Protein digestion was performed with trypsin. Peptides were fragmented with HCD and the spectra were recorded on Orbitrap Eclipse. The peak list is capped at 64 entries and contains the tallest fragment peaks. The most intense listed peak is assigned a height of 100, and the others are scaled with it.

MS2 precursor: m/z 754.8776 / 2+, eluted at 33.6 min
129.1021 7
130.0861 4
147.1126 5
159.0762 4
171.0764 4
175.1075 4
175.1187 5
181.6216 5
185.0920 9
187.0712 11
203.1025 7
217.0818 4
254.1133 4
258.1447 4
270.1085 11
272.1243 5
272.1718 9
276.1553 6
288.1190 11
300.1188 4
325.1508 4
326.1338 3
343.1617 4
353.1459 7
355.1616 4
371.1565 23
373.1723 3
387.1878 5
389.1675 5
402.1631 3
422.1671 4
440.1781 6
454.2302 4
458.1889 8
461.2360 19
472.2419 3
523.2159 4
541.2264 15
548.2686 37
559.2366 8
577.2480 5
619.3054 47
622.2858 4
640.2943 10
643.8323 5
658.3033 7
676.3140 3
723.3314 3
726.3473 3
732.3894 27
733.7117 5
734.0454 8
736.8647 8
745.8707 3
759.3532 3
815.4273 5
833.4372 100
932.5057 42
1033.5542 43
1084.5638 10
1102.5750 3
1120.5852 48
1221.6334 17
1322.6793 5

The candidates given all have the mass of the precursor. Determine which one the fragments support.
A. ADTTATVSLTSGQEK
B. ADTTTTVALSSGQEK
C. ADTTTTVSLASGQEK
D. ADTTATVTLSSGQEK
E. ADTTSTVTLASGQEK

E = ADTTSTVTLASGQEK. The counts of b and y ions that match are 10 for A, 10 for B, 12 for C, 10 for D and 17 for E.

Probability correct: 99%
Peak annotations:
147.1126	y(1)
276.1553	y(2)
461.2360	y(4)
548.2686	y(5)
619.3054	y(6)
732.3894	y(7)
833.4372	y(8)
932.5057	y(9)
1033.5542	y(10)
1120.5852	y(11)
1221.6334	y(12)
1322.6793	y(13)
187.0712	b(2)
288.1190	b(3)
389.1675	b(4)
577.2480	b(6)
676.3140	b(7)
129.1021	y(1)-H2O
130.0861	y(1)-NH3
258.1447	y(2)-H2O
387.1878	y(3)-NH3
815.4273	y(8)-H2O
1102.5750	y(11)-H2O
270.1085	b(3)-H2O
371.1565	b(4)-H2O
458.1889	b(5)-H2O
559.2366	b(6)-H2O
658.3033	b(7)-H2O
759.3532	b(8)-H2O
159.0762	a(2)
745.8707	prec-H2O^2
175.1075	TT-CO internal
185.0920	TT-H2O internal
203.1025	TT internal
217.0818	DT internal
402.1631	SGQE internal